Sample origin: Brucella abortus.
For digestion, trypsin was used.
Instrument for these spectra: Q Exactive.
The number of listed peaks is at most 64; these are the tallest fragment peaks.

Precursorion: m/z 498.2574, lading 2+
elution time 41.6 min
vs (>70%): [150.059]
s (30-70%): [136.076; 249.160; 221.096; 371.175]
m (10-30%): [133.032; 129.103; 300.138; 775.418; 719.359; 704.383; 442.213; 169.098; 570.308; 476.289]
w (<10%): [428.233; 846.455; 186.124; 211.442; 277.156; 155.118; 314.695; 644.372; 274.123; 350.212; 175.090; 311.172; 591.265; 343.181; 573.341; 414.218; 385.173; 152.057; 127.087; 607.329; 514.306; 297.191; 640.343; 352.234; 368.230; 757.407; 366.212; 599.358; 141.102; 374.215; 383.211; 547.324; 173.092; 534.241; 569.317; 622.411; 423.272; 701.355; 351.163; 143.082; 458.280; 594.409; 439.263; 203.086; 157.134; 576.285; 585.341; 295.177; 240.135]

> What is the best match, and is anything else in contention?
YLKPAMAAM
Confidence: 98%

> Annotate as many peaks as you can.
y1 150.059, imm(Y) 136.076, a2 249.160, y2 221.096, internal-PAMA 371.175, internal-PAM 300.138, b7 775.418, y7 719.359, b6 704.383, internal-PAMAA 442.213, internal-PA 169.098, internal-KPAM 428.233, b8 846.455, b2 277.156, y3-H2O 274.123, y6 591.265, b5 573.341, internal-KPA 297.191, b7-H2O 757.407, internal-PA-CO 141.102, internal-AA 143.082, y2-H2O 203.086

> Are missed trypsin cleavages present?
No missed sites.

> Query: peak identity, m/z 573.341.
Peak at m/z 573.341, assigned b5: the first 5 residues (YLKPA), charge 1+.

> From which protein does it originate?
Fructose-1,6-bisphosphate aldolase (fbaA, Q578Z2), residues 304 to 312.

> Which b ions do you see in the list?
b2, b5, b6, b7 and b8.